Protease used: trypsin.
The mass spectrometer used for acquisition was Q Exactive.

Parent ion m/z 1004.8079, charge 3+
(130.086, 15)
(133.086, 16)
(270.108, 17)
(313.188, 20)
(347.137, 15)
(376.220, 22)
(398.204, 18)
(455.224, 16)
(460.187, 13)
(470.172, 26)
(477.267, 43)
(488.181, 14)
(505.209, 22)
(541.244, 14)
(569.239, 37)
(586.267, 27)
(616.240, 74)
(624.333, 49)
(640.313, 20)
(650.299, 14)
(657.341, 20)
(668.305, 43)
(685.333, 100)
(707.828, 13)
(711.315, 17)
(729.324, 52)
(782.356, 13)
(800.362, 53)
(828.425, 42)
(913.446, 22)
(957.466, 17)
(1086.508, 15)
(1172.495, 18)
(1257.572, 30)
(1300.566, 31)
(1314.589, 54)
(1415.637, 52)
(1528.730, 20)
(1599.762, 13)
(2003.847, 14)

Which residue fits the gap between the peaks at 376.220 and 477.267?
Here the gap is 101.047, a match for threonine (T) with its residue mass of 101.048.

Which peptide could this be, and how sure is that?
- MGPSNVVPGDSMQLAITGGNEEGFFTTQK	0.99

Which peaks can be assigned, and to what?
130.09 [y1-17], 270.11 [internal PGD], 313.19 [internal NVV], 347.14 [internal SMQ], 376.22 [y3], 398.20 [internal PSNV], 470.17 [b5-17], 477.27 [y4], 488.18 [internal PGDSM], 569.24 [b6-17], 586.27 [b6], 616.24 [internal PGDSMQ], 624.33 [y5], 657.34 [a7], 668.31 [b7-17], 685.33 [b7], 828.43 [y7], 957.47 [y8], 1086.51 [y9], 1172.50 [b12], 1257.57 [y11], 1300.57 [b13], 1314.59 [y12], 1415.64 [y13], 1528.73 [y14], 1599.76 [y15]

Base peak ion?
The signal at m/z 685.333 corresponds to b7, namely the first 7 residues (MGPSNVV), charge 1+.